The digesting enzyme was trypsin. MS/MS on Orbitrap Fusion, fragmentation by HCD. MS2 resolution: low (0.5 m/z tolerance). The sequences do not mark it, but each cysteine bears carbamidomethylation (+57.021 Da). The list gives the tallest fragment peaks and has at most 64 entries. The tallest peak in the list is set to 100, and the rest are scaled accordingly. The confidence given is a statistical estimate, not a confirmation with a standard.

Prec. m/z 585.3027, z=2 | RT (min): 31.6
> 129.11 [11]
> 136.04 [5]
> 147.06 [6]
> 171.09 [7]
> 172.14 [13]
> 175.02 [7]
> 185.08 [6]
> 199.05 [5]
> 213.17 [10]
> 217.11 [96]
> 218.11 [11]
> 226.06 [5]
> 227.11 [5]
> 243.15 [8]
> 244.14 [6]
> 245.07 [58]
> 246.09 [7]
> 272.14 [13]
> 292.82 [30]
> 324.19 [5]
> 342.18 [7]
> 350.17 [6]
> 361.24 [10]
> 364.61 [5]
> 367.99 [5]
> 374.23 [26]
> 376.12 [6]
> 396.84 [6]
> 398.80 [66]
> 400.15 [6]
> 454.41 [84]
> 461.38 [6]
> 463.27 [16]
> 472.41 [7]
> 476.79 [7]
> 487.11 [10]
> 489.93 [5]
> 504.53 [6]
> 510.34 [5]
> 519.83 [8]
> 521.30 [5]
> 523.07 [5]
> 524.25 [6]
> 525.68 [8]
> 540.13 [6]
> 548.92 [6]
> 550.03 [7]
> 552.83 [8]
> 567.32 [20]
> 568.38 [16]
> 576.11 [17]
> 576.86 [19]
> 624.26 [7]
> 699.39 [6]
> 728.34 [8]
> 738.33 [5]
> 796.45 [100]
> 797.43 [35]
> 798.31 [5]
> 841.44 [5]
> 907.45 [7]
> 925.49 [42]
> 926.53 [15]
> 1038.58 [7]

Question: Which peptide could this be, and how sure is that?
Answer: MIEPDPSKPR
Match probability: 0.99

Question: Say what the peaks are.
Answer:
  796.45 y7
  217.11 a2
  454.41 y8-H2O²⁺
  398.80 y7²⁺
  245.07 b2
  925.49 y8
  797.43 y7 M+1
  292.82 y5²⁺
  374.23 b3
  567.32 y5-NH3
  576.11 precursor-H2O²⁺
  463.27 y8²⁺
  926.53 y8 M+1
  272.14 y2
  487.11 y4
  519.83 y9²⁺
  1038.58 y9
  907.45 y8-H2O
  175.02 y1
  400.15 y3
  699.39 y6
  350.17 y6²⁺
  227.11 b2-H2O

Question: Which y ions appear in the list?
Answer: y1, y2, y3, y4, y5, y6, y7, y8 and y9.

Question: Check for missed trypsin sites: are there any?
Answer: Missed sites: 0.